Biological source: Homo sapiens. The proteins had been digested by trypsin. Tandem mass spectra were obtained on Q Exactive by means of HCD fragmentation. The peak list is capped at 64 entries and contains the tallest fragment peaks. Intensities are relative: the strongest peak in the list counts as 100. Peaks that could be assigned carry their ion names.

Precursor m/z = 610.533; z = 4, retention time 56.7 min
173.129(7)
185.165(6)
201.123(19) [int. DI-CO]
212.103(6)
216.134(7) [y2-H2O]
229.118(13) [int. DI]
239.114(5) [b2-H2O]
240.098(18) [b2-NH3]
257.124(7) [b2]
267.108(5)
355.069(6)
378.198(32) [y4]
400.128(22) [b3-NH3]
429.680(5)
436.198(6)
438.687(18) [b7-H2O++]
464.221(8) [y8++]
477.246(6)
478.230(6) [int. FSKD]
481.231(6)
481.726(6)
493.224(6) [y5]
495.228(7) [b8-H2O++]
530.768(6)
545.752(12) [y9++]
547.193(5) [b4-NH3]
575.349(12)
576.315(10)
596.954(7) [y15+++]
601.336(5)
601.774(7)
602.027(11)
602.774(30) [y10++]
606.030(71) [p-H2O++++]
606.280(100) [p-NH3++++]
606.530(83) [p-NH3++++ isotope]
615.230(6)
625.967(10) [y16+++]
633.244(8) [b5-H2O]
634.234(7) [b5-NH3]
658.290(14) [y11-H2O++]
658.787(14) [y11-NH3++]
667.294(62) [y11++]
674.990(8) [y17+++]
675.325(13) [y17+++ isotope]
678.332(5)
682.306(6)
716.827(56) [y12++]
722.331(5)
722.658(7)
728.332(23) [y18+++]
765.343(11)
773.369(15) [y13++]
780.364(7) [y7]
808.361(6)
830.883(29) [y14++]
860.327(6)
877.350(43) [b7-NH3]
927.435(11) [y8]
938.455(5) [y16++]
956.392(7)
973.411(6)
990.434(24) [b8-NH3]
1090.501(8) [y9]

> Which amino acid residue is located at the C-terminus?
K, that is, lysine.

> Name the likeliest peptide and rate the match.
  QQC(cam)FSKDIVENYFMRDSGSK (99%)

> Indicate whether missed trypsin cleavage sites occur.
2, namely after K6 and R15.

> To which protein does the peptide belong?
Transcription intermediary factor 1-beta (TRIM28, Q13263), residues 122 to 141.

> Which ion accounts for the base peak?
m/z 606.280 represents p-NH3++++, namely the whole peptide after loss of ammonia.

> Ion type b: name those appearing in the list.
b2.